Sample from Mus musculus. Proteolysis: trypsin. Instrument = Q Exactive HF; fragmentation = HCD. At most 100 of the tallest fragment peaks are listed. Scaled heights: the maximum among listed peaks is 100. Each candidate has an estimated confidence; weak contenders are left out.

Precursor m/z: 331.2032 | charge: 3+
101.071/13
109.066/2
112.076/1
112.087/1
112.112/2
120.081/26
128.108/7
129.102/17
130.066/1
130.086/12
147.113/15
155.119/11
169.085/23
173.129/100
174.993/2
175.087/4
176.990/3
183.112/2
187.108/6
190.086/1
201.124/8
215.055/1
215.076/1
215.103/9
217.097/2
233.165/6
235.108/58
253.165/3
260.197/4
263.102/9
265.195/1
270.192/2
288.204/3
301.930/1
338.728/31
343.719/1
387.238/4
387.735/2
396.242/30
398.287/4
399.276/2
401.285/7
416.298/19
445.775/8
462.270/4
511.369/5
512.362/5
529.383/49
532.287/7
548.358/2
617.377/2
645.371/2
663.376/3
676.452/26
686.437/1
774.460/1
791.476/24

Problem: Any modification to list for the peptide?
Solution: No reportable modification.

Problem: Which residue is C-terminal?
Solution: Lysine [K].

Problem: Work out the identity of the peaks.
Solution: y1+ +K (147.11) | y2+ +L (260.20) | y3+ +R (416.30) | y4+ +I (529.38) | y4++ (265.20) | y5+ +F (676.45) | y5++ (338.73) | y6+ +D (791.48) | y6++ (396.24) | y7++ +V (445.78) | b2+ +TV (201.12) | y1-H2O+ (129.10) | y1-NH3+ (130.09) | y3-H2O+ (398.29) | y3-NH3+ (399.28) | y4-H2O+ (511.37) | y6-H2O++ (387.24) | b2-H2O+ (183.11) | a2+ (173.13) | VD-CO internal (187.11) | VD internal (215.10) | DF-CO internal (235.11) | DF internal (263.10) | IR internal (270.19) | DFIR internal (532.29) | immonium R-NH3 (112.09) | immonium F (120.08)

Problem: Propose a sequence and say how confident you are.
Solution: TVDFIRLK 99%

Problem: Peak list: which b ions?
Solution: b2.

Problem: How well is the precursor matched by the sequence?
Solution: Referenced to the computed m/z of 331.2027, the error is +1.6 ppm.

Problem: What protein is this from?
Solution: Hypoxanthine-guanine phosphoribosyltransferase (Hprt1, P00493), residues 96 to 103.